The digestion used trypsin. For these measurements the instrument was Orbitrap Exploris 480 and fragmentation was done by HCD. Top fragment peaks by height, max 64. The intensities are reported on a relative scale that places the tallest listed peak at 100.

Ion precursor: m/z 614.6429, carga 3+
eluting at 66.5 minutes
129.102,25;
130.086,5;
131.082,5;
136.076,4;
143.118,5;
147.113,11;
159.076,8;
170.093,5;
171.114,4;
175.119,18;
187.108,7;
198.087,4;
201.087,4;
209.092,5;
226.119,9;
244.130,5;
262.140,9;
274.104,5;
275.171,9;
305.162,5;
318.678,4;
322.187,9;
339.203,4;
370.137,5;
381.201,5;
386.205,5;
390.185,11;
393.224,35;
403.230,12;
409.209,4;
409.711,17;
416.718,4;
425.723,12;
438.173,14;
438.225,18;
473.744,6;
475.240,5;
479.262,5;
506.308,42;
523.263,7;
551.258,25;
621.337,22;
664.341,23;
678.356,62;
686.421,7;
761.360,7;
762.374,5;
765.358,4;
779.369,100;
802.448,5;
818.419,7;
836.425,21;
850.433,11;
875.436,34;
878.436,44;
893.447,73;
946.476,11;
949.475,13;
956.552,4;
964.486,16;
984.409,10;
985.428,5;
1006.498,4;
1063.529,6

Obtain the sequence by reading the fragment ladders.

With a charge of 3+, the precursor at m/z 614.6429 amounts to 1840.907 Da as a neutral molecule.

The y ladder begins at 19.018 (water plus a proton) and is read from the C-terminus:
y1 175.119: +156.101 = R
y2 322.187: +147.068 = F
y3 393.224: +71.037 = A
y4 506.308: +113.084 = L/I
y5 621.337: +115.029 = D
y6 678.356: +57.019 = G
y8 836.425: +158.069 = a mass that would fit A + S, or G + T
y9 893.447: +57.022 = G
y10 964.486: +71.039 = A
Spacing between the final y ion and MH+: 877.43 = unidentified residues

b ions: N-terminus first, starting mass one proton (1.007):
b ion 438.173: +437.166 = unidentified residues
b ion 551.258: +113.085 = L/I
b ion 664.341: +113.083 = L/I
b ion 779.369: +115.028 = D
b ion 878.436: +99.067 = V
b ion 949.475: +71.039 = A
b ion 1006.498: +57.023 = G

Combined: {437.166}LLDVAG{158.069}GDLAFR. These steps give only the mass of each gap. L is written for L/I.

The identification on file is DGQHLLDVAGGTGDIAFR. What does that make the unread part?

The gap of 437.166 is DGQH, calculated 437.166.
The gap of 158.069 is GT, calculated 158.069.
Calculated mass 1840.907 Da; observed 1840.907 Da.

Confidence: near certain, 99%
Identified fragments: 131.082 is int(GT-CO), 143.118 is int(VA-CO), 159.076 is int(GT), 171.114 is int(VA), 175.119 is y(1), 274.104 is int(TGD), 305.162 is y(2)-NH3, 322.187 is y(2), 381.201 is y(7)-H2O++, 390.185 is b(7)++, 393.224 is y(3), 409.711 is y(8)-H2O++, 438.173 is b(4), 438.225 is y(9)-H2O++, 473.744 is y(10)-H2O++, 475.240 is b(9)++, 479.262 is int(HLLD), 506.308 is y(4), 523.263 is a(5), 551.258 is b(5), 621.337 is y(5), 664.341 is b(6), 678.356 is y(6), 761.360 is b(7)-H2O, 762.374 is y(7)-NH3, 779.369 is b(7), 818.419 is y(8)-H2O, 836.425 is y(8), 875.436 is y(9)-H2O, 878.436 is b(8), 893.447 is y(9), 946.476 is y(10)-H2O, 949.475 is b(9), 964.486 is y(10), 1006.498 is b(10)